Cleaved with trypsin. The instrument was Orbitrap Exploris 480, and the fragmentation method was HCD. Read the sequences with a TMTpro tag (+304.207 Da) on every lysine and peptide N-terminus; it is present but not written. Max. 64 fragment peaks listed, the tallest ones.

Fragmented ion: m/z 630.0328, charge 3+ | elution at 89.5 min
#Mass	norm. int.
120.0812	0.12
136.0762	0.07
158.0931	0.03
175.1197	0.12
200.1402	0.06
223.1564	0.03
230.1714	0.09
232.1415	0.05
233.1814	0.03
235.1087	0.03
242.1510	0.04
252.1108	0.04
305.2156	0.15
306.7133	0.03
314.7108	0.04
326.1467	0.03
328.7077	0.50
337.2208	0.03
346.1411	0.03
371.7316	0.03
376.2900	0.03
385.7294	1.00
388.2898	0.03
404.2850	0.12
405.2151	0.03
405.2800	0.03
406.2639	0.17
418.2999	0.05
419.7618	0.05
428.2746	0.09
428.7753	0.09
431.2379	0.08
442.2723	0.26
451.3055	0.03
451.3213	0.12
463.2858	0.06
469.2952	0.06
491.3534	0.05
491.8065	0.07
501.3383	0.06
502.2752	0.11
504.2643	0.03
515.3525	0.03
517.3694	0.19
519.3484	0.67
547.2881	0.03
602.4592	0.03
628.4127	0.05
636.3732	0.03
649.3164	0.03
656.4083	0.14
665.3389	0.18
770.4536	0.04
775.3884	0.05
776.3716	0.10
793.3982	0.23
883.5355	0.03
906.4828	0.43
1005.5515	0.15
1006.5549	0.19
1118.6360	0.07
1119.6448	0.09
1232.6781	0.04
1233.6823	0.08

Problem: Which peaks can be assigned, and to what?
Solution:
175.1197: y1 +R
232.1415: y2 +G
431.2379: y4 +AQ
502.2752: y5 +A
665.3389: y6 +Y
793.3982: y7 +Q
906.4828: y8 +I
1005.5515: y9 +V
1118.6360: y10 +L
1232.6781: y11 +N
406.2639: b1 +T
519.3484: b2 +L
656.4083: b3 +H
328.7077: b3^2
770.4536: b4 +N
385.7294: b4^2
883.5355: b5 +L
442.2723: b5^2
491.8065: b6^2 +V
158.0931: y1-NH3
776.3716: y7-NH3
501.3383: b2-H2O
491.3534: a2
628.4127: a3
235.1087: internal YA
242.1510: internal IQ
252.1108: internal HN
405.2151: internal IQY
136.0762: imm(Y)
305.2156: cleaved tag
1006.5549: y9+i
1119.6448: y10+i

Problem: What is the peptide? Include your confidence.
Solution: TLHNLVIQYAAQGR
Match confidence: secure

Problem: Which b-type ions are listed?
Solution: b1, b2, b3, b4, b5 and b6.

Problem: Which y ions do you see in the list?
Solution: y1, y2, y4, y5, y6, y7, y8, y9, y10 and y11.

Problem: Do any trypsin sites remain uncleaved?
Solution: Missed sites: 0.